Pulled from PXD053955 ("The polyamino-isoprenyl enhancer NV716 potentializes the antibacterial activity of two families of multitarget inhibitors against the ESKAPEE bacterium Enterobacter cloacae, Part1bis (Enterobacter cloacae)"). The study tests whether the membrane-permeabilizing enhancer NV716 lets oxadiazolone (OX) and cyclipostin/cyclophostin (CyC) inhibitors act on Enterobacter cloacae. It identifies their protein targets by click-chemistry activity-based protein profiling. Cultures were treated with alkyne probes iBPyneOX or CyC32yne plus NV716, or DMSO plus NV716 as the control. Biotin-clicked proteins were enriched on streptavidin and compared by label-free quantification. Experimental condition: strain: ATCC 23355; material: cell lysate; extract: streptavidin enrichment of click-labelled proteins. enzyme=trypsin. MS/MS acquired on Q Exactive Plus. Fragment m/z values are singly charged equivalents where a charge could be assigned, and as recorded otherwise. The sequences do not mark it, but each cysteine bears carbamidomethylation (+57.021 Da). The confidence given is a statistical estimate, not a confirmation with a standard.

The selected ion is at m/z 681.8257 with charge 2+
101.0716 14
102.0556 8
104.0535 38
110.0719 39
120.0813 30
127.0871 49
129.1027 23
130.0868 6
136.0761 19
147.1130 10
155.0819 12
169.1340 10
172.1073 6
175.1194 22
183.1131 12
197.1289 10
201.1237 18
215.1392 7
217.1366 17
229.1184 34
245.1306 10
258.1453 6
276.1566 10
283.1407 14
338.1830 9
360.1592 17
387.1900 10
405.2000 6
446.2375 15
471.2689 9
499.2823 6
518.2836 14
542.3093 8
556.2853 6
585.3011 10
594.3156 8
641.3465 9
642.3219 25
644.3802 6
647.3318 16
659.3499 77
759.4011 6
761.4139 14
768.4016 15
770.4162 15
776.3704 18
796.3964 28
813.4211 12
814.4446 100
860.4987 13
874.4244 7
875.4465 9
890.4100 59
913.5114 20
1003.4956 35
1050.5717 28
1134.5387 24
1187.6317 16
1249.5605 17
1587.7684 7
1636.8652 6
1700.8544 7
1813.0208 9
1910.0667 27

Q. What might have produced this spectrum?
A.
1. LDMLNEELEEK [0.99]

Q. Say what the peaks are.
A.
mz,ion
147.1130,y1
276.1566,y2
405.2000,y3
518.2836,y4
647.3318,y5
776.3704,y6
890.4100,y7
1003.4956,y8
1134.5387,y9
1249.5605,y10
229.1184,b2
360.1592,b3
129.1027,y1-H2O
130.0868,y1-NH3
258.1453,y2-H2O
387.1900,y3-H2O
201.1237,a2
102.0556,imm E
104.0535,imm M

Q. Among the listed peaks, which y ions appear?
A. y1, y2, y3, y4, y5, y6, y7, y8, y9 and y10.

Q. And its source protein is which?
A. Chaperone protein ClpB (clpB, A0A7H8UE04), residues 441 to 451.